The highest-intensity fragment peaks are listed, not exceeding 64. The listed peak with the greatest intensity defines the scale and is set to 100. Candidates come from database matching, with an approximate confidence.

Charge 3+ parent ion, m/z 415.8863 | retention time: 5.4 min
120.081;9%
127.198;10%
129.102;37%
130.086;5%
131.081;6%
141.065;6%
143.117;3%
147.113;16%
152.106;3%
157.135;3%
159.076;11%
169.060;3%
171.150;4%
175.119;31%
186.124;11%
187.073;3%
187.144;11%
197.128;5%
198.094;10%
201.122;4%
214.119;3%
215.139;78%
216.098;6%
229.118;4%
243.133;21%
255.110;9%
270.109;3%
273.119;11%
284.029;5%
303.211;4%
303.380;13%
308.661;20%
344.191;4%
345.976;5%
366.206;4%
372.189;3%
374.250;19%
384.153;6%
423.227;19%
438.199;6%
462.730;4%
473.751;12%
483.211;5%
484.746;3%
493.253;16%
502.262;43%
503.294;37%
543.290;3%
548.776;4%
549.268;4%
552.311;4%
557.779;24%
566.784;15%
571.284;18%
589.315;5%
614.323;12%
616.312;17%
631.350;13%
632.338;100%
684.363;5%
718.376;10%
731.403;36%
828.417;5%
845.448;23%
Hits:
- LEGTNVEEAKR 99%
Modified residues: none
Monoisotopic mass: 1244.6361 Da
Precursor mass error: +0.8 ppm
Matched intensity: 66%
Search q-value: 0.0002
From protein: Succinate--CoA ligase [GDP-forming] subunit beta, mitochondrial (SUCLG2, A0A2B4RSK7)
Protein positions: 388-398
Order not fixed by the main ion series: none
What each peak is:
131.08	internal-GT-CO
141.07	internal-GT-H2O
159.08	internal-GT
169.06	internal-EG-H2O
175.12	y1
186.12	internal-NV-CO
187.07	internal-EG
201.12	internal-VE-CO
214.12	internal-NV
215.14	a2
216.10	internal-TN
229.12	internal-VE
243.13	b2
255.11	internal-GTN-H2O
273.12	internal-GTN
303.21	y2
366.21	y6^2
372.19	internal-GTNV
374.25	y3
423.23	y7^2
473.75	y8^2
493.25	y9-H2O^2
502.26	y9^2
503.29	y4
557.78	y10-H2O^2
566.78	y10^2
632.34	y5
731.40	y6
828.42	y7-NH3
845.45	y7

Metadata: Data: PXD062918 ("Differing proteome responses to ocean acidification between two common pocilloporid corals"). Taxon: Stylophora pistillata. The study asks how two pocilloporid corals, Stylophora pistillata and Pocillopora damicornis, adjust their proteomes to ocean acidification. Colonies were kept for about two months in seawater at control (~480 ppm), moderate (~940 ppm) or high (~2800 ppm) pCO2, and whole-body tissue was analysed by label-free quantitative proteomics with three or more replicates per species and treatment. Sample details: material: whole body tissue; treatment: seawater pCO2 ~480 ppm (control); time: 62 days; medium: seawater at 28 C; method: Q Exactive HF, label-free. The enzyme used for digestion was trypsin. Method used for fragmentation: HCD.